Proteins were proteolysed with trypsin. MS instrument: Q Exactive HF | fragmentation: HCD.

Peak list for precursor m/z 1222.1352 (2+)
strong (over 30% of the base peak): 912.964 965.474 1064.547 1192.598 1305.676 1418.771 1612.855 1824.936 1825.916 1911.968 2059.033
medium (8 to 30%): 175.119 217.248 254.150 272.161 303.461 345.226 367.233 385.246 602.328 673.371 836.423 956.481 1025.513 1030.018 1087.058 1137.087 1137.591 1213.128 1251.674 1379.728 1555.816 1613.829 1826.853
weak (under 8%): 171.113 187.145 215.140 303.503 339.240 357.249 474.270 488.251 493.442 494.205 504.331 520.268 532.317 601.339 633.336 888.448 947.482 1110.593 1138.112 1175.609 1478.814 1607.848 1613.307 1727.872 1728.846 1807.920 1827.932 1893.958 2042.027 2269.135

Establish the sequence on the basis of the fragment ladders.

Converting the precursor at m/z 1222.1352 (2+) to neutral mass gives 2442.256 Da.

Reading the y ions from the C-terminus, with water plus a proton (19.018) as the start:
y1 175.119: +156.101 = R
y3 345.226: +170.107 = a gap that may be A + V, or G + L/I (this step gives no order)
y4 474.270: +129.044 = E
y5 602.328: +128.058 = Q
y6 673.371: +71.043 = A
y7 836.423: +163.052 = Y
y8 965.474: +129.051 = E
y9 1064.547: +99.073 = V
y10 1192.598: +128.051 = Q
y11 1305.676: +113.078 = L/I
y12 1418.771: +113.095 = L/I
y13 1555.816: +137.045 = H
y14 1612.855: +57.039 = G
y15 1727.872: +115.017 = D
y16 1824.936: +97.064 = P
y17 1911.968: +87.032 = S
y18 2059.033: +147.065 = F
Subtracting the last y ion from MH+: 384.23 = a gap of unknown composition

The b series goes from the N-terminus, and its starting value is a proton (1.007):
b2 171.113: +170.106 = a gap that may be A + V, or G + L/I (this step gives no order)
b3 272.161: +101.048 = T
b4 385.246: +113.085 = L/I
b5 532.317: +147.071 = F
b ion 888.448: +356.131 = a gap of unknown composition
b ion 1025.513: +137.065 = H
b ion 1251.674: +226.161 = possibly L/I + L/I
b ion 1379.728: +128.054 = Q
b ion 1478.814: +99.086 = V
b ion 1607.848: +129.034 = E
b ion 2269.135: +661.287 = a gap of unknown composition
MH+ minus water minus the last b ion: 156.12 = R

What the steps support is [gap 170.106]TLFSPDGHLLQVEYAQE[gap 170.107]R; they leave the rest open. Read L as L or I.

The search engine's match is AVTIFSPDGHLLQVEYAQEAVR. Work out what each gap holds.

AV accounts for the 170.106 gap (calc. 170.106).
AV accounts for the 170.107 gap (calc. 170.106).
Peptide mass: 2442.254 Da (calculated).

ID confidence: 0.99
Peak annotations: b2 at 171.113, y1 at 175.119, int(TI-CO) at 187.145, int(TI) at 215.140, b3-H2O at 254.150, b3 at 272.161, y3 at 345.226, a4 at 357.249, b4-H2O at 367.233, b4 at 385.246, y4 at 474.270, b5 at 532.317, b6-H2O at 601.339, y5 at 602.328, int(PDGHLL) at 633.336, y6 at 673.371, y7 at 836.423, b9 at 888.448, y16²⁺ at 912.964, y17-H2O²⁺ at 947.482, y17²⁺ at 956.481, y8 at 965.474, b10 at 1025.513, y18²⁺ at 1030.018, y9 at 1064.547, y20²⁺ at 1137.087, y20²⁺ isotope at 1137.591, y10 at 1192.598, parent-H2O²⁺ at 1213.128, b12 at 1251.674, y11 at 1305.676, b13 at 1379.728, y12 at 1418.771, b14 at 1478.814, y13 at 1555.816, b15 at 1607.848, y14 at 1612.855, y15 at 1727.872, y16-NH3 at 1807.920, y16 at 1824.936, y17-H2O at 1893.958, y17 at 1911.968, y18-NH3 at 2042.027, y18 at 2059.033, b21 at 2269.135